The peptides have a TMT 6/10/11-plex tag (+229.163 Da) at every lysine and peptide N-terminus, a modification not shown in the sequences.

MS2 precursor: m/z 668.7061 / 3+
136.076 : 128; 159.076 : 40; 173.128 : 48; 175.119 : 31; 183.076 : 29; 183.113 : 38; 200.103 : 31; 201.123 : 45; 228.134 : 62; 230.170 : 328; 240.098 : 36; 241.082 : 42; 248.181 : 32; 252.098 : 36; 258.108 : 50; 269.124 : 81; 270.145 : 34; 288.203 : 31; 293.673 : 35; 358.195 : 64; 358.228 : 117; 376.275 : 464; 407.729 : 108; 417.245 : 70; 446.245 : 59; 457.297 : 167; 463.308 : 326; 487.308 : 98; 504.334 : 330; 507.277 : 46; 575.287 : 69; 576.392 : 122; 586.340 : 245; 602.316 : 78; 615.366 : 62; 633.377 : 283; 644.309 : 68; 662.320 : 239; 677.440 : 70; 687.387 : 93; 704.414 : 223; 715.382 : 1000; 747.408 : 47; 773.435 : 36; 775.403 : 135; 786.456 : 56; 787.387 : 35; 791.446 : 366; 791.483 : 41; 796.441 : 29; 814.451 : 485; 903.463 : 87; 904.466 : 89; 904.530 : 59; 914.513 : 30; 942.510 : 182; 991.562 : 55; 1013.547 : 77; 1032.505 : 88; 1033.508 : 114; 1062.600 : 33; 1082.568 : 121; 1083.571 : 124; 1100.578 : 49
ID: QVEEVQASLSAEQK (0.99)
Modifications: only the fixed ones; Elemental formula: C80[13C]8H148N20[15N]2O30; Backbone bonds with an ion: 13 of 13; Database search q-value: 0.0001; Source protein: Uncharacterized protein, isoform D (Dmel\CG18304, M9PCE3); Precursor neutral mass: 2003.096 Da; Order not shown by the fragments: none
Fragment matches:
ion	m/z
b_4	715.382
b_5	814.451
y_1	376.275
y_5	791.446
y_2	504.334
intact tag	230.170
y_3	633.377
b_3	586.340
y_4	704.414
b_6	942.510
b_2	457.297
b_8-H2O 13C	1083.571
b_8-H2O	1082.568
b_1	358.228
y_2-NH3	487.308
y_4-NH3	687.387
b_7	1013.547
int(VQ)	228.134
y_3-H2O	615.366
y_6	904.530
a_5	786.456
y_7	991.562
int(EQ)	258.108
b_8	1100.578
int(SL-CO)	173.128
int(SL)	201.123
int(AS)	159.076
int(SL-H2O)	183.113
int(EQ-H2O)	240.098
y_5-H2O	773.435
y_8	1062.600
int(QA)	200.103
a_6	914.513
b_5-H2O	796.441

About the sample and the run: The origin of the sample is Drosophila melanogaster. Experimental condition: run type: fraction series; strain: w1118; material: thorax (skeletal muscle), male; mixed conditions: age 1 week and 8 weeks; fraction: 6. Protease used: trypsin. The instrument was Orbitrap Fusion, and the fragmentation method was HCD.